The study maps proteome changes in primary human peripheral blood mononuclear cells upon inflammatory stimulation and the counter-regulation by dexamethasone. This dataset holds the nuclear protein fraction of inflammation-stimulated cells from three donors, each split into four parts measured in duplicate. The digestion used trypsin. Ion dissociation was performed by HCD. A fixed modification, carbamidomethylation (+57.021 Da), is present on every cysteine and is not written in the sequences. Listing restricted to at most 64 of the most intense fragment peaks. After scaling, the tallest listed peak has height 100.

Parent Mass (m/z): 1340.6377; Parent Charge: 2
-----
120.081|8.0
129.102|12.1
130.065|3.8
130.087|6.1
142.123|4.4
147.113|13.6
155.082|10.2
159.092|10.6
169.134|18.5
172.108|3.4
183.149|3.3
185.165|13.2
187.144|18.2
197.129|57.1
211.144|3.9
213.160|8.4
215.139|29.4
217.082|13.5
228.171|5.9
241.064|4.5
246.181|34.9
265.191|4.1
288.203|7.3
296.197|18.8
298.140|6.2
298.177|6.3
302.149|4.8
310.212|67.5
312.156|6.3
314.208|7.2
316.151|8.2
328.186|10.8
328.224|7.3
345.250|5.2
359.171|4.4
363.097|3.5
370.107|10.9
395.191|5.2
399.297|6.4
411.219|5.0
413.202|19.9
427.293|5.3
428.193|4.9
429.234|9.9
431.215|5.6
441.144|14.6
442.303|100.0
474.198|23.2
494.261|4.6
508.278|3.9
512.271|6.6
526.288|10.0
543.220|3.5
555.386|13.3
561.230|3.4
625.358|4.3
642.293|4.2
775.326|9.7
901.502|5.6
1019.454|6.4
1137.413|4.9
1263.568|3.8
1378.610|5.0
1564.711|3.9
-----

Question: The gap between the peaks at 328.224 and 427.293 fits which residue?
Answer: The separation is 99.069, consistent with valine (V) at residue mass 99.068.

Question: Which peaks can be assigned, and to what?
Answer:
y4	442.303
b3-H2O	310.212
b2-H2O	197.129
y2	246.181
b2	215.139
int PGFGD	474.198
int VDTP	413.202
int PVV	296.197
a2	187.144
y1	147.113
int DT	217.082
y5	555.386
int LV-CO	185.165
y1-H2O	129.102
int LVD	328.186
W immonium	159.092
int PG	155.082
int TLVD	429.234
int LV	213.160
int VDT	316.151
F immonium	120.081
b3	328.224
int TLV	314.208
a4	399.297
y18²⁺	1019.454
int VDT-H2O	298.140
y1-NH3	130.087
y2-H2O	228.171
y7	901.502
b4	427.293
y3	345.250
y11	1378.610
int PGF	302.149
int PGFG	359.171
b6-H2O	625.358
int LP	211.144
y13	1564.711
int DCS	363.097
int PGFGDS	561.230
int LP-CO	183.149

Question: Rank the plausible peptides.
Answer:
1) LTLVDTPGFGDSVDCSDCWLPVVK, probability 99%